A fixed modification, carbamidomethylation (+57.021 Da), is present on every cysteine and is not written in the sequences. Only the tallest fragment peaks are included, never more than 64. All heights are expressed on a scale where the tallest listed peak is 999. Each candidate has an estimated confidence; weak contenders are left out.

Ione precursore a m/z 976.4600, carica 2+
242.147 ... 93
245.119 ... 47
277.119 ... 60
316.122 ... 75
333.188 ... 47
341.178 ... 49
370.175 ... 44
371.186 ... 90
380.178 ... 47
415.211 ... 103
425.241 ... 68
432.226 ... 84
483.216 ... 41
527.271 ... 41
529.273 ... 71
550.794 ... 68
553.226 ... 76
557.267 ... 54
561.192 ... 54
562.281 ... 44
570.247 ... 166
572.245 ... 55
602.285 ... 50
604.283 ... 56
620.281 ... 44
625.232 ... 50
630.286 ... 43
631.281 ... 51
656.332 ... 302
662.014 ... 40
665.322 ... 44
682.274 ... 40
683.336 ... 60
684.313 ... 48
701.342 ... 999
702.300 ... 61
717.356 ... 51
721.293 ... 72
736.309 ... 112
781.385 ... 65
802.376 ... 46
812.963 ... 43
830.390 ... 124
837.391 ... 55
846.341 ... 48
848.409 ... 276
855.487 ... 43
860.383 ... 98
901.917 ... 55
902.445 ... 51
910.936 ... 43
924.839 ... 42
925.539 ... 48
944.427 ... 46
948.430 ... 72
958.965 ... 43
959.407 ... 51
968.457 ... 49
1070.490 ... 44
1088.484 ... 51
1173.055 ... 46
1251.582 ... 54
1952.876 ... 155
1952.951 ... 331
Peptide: IQEWVNNGYFPDGVNSL
How sure: 90%
Close rivals: -
Mods: none
Mass error: -2.9 ppm
Share of listed intensity explained: 45%
Cleavages seen: 7 of 16
Precursor neutral mass: 1950.905 Da
Termini: one end was not made by the enzyme
Order taken from the database: I1-Q2, N6-Y9, D12-L17
Peak labels: 701.342: y7, 656.332: b5, 848.409: y8, 570.247: int. PDGVNS, 830.390: y8-H2O, 415.211: y4-NH3, 242.147: b2, 371.186: b3, 529.273: a4, 683.336: y7-H2O, 604.283: y6, 557.267: b4, 1251.582: b10, 684.313: y7-NH3, 483.216: int. PDGVN

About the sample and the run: Enzymatic digestion was performed using trypsin.